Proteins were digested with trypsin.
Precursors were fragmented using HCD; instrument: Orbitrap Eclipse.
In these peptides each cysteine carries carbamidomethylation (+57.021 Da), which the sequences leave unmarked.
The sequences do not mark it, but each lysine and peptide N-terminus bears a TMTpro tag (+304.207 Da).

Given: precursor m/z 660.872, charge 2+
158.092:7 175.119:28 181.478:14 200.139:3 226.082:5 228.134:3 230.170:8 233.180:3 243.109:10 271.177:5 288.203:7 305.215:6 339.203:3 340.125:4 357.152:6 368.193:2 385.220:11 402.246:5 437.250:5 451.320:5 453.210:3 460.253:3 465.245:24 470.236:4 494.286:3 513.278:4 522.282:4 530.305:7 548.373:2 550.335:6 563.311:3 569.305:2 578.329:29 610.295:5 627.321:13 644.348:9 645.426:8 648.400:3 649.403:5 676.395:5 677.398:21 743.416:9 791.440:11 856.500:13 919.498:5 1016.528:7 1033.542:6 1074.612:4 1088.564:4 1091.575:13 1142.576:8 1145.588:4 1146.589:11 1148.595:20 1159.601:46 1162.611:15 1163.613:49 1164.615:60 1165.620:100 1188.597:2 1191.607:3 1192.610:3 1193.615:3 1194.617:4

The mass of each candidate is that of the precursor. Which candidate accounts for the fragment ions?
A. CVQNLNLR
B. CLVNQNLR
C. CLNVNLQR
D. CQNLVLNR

B, sequence CLVNQNLR.

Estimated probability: 99%
Peak annotations: 158.092 -> y(1)-17; 175.119 -> y(1); 271.177 -> y(2)-17; 288.203 -> y(2); 305.215 -> intact tag; 357.152 -> internal NQN; 385.220 -> y(3)-17; 402.246 -> y(3); 437.250 -> a(1); 465.245 -> b(1); 470.236 -> internal NQNL; 513.278 -> y(4)-17; 530.305 -> y(4); 550.335 -> a(2); 578.329 -> b(2); 627.321 -> y(5)-17; 644.348 -> y(5); 649.403 -> a(3); 677.398 -> b(3); 743.416 -> y(6); 791.440 -> b(4); 856.500 -> y(7); 919.498 -> b(5); 1033.542 -> b(6)